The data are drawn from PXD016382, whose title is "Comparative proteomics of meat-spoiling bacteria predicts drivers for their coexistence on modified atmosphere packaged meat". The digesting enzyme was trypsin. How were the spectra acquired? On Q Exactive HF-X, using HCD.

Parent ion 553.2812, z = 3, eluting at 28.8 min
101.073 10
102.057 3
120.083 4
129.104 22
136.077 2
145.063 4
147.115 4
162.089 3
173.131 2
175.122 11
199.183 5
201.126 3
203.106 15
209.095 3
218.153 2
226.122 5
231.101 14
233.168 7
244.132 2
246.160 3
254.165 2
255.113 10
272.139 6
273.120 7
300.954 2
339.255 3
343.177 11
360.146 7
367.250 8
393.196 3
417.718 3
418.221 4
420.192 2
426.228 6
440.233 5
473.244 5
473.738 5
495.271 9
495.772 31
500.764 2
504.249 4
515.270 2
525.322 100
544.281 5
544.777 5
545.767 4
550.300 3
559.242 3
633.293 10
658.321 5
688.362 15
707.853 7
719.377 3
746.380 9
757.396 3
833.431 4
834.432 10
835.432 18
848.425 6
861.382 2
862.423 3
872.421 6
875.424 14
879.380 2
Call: DKAEDVKDVAH[+15.9949]SEAK, 0.35; anything else, 0.65
Precursor neutral mass: 1656.822 Da
What each peak is: 129.104 y1-H2O, 707.853 y13^2, 872.421 y8, 658.321 y6, 226.122 b2-H2O, 147.115 y1, 559.242 b5, 550.300 y10^2, 757.396 y7, 102.057 Imm-E, 201.126 y2-NH3, 244.132 b2, 500.764 y9^2, 218.153 y2